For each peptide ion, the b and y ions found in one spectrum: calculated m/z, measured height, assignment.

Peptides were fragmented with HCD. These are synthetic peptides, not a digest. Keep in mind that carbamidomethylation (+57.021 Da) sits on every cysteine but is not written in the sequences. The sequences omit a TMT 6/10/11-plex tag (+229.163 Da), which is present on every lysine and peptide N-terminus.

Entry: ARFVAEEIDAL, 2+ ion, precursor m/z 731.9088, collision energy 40
- 132.102	28 y1+
- 203.139	19 y2+
- 301.207	4 b1+
- 318.166	2 y3+
- 387.745	10 b5++
- 452.266	56 b6++
- 457.308	8 b2+
- 516.787	95 b7++
- 573.329	15 b8++
- 604.377	3 b3+
- 630.843	100 b9++
- 666.361	4 b10++
- 703.445	5 b4+
- 774.482	6 b5+
- 903.525	20 b6+
- 1032.568	32 b7+
- 1145.652	1 b8+
- 1260.679	10 b9+

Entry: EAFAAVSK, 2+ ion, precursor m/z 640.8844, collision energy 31
- 359.213	92 b1+
- 376.276	45 y1+
- 430.250	77 b2+
- 463.308	99 y2+
- 562.376	55 y3+
- 577.318	82 b3+
- 633.413	100 y4+
- 648.355	87 b4+
- 704.450	85 y5+
- 719.393	76 b5+
- 818.461	74 b6+
- 851.519	78 y6+
- 905.493	25 b7+
- 922.556	83 y7+

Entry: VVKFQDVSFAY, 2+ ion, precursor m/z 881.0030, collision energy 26
- 182.081	1 y1+
- 253.118	3 y2+
- 329.239	7 b1+
- 400.187	1 y3+
- 428.307	4 b2+
- 487.219	1 y4+
- 530.850	7 b5++
- 588.363	63 b6++
- 637.897	33 b7++
- 681.413	47 b8++
- 754.948	63 b9++
- 785.565	3 b3+
- 790.466	100 b10++
- 932.633	2 b4+
- 1060.692	2 b5+
- 1175.719	4 b6+
- 1274.787	3 b7+
- 1333.699	3 y9+
- 1361.819	3 b8+
- 1432.767	3 y10+

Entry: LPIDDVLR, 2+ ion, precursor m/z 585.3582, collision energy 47
- 175.119	100 y1+
- 288.203	16 y2+
- 343.254	45 b1+
- 387.271	42 y3+
- 440.307	3 b2+
- 502.298	25 y4+
- 553.391	4 b3+
- 617.325	4 y5+
- 668.418	6 b4+
- 730.409	2 y6+
- 783.445	19 b5+
- 827.462	15 y7+
- 882.513	4 b6+

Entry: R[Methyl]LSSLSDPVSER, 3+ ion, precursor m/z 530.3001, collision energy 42
- 175.119	39 y1+
- 200.647	4 b1++
- 257.189	1 b2++
- 294.161	10 y5++
- 300.705	2 b3++
- 304.162	4 y2+
- 344.221	9 b4++
- 391.194	22 y3+
- 395.190	1 y7++
- 400.287	3 b1+
- 400.763	6 b5++
- 444.279	10 b6++
- 490.262	16 y4+
- 501.793	88 b7++
- 550.319	9 b8++
- 587.315	100 y5+
- 599.853	2 b9++
- 687.435	4 b4+
- 702.342	4 y6+
- 707.891	1 b11++
- 789.374	7 y7+
- 800.519	2 b5+
- 887.551	2 b6+
- 902.458	2 y8+
- 1002.578	10 b7+

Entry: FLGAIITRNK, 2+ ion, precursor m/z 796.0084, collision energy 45
- 376.276	70 y1+
- 377.239	100 b1+
- 490.323	52 b2+
- 547.344	41 b3+
- 618.381	81 b4+
- 646.420	7 y3+
- 731.465	57 b5+
- 844.549	22 b6+
- 860.552	9 y5+
- 945.597	11 b7+
- 1101.698	31 b8+
- 1214.778	26 y9+

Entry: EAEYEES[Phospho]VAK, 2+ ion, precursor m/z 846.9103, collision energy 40
- 359.213	94 b1+
- 376.276	99 y1+
- 430.250	52 b2+
- 447.313	60 y2+
- 546.381	18 y3+
- 559.292	100 b3+
- 722.356	38 b4+
- 851.398	48 b5+
- 980.441	23 b6+

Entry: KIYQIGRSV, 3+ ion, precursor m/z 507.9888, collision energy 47
- 118.086	20 y1+
- 205.118	29 y2+
- 294.218	58 b1++
- 350.760	68 b2++
- 361.219	12 y3+
- 418.241	16 y4+
- 432.291	92 b3++
- 496.321	100 b4++
- 531.325	22 y5+
- 552.863	7 b5++
- 581.373	20 b6++
- 587.428	18 b1+
- 659.383	18 y6+
- 700.512	10 b2+
- 822.447	22 y7+
- 935.531	24 y8+

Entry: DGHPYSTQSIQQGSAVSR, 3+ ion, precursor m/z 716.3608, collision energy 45
- 175.119	29 y1+
- 262.151	5 y2+
- 270.142	16 b3++
- 318.669	8 b4++
- 345.197	19 b1+
- 361.219	4 y3+
- 400.200	7 b5++
- 402.219	33 b2+
- 432.257	4 y4+
- 443.716	6 b6++
- 519.289	3 y5+
- 539.278	100 b3+
- 576.310	13 y6+
- 636.330	3 b4+
- 704.369	10 y7+
- 799.394	3 b5+
- 832.427	10 y8+
- 945.511	4 y9+
- 1032.543	7 y10+
- 1348.682	2 y13+

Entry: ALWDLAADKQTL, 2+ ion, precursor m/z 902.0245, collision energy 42
- 301.207	100 b1+
- 414.291	57 b2+
- 600.371	10 b3+
- 715.398	63 b4+
- 718.466	25 y4+
- 721.924	3 b9++
- 785.953	2 b10++
- 828.482	15 b5+
- 833.493	6 y5+
- 899.519	11 b6+
- 904.530	7 y6+
- 970.556	4 b7+
- 975.567	7 y7+
- 1085.583	10 b8+
- 1088.651	6 y8+
- 1203.678	4 y9+
- 1389.758	2 y10+
- 1502.842	1 y11+

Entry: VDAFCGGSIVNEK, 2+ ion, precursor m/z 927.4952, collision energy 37
- 329.239	29 b1+
- 376.276	100 y1+
- 444.266	97 b2+
- 505.318	21 y2+
- 515.303	45 b3+
- 619.361	38 y3+
- 662.371	27 b4+
- 822.402	15 b5+
- 831.514	7 y5+
- 879.423	11 b6+
- 936.445	17 b7+
- 975.567	8 y7+
- 1023.477	37 b8+
- 1032.589	16 y8+
- 1136.561	20 b9+
- 1192.619	15 y9+
- 1235.629	16 b10+
- 1339.688	8 y10+
- 1349.672	7 b11+
- 1410.725	9 y11+
- 1478.715	10 b12+
- 1525.752	7 y12+

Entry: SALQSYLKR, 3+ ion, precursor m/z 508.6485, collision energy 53
- 175.119	47 y1+
- 266.692	1 y2++
- 317.202	48 b1+
- 388.239	100 b2+
- 501.323	43 b3+
- 532.377	1 y2+
- 629.382	19 b4+
- 716.414	9 b5+
- 879.477	1 b6+
- 895.556	2 y5+
- 992.561	1 b7+
- 1023.615	1 y6+

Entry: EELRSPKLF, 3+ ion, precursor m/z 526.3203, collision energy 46
- 166.086	9 y1+
- 279.170	3 y2+
- 359.213	52 b1+
- 379.224	14 b4++
- 488.255	100 b2+
- 545.353	9 y7++
- 601.339	36 b3+
- 609.874	7 y8++
- 636.428	13 y3+
- 733.481	28 y4+
- 820.513	17 y5+
- 941.525	22 b6+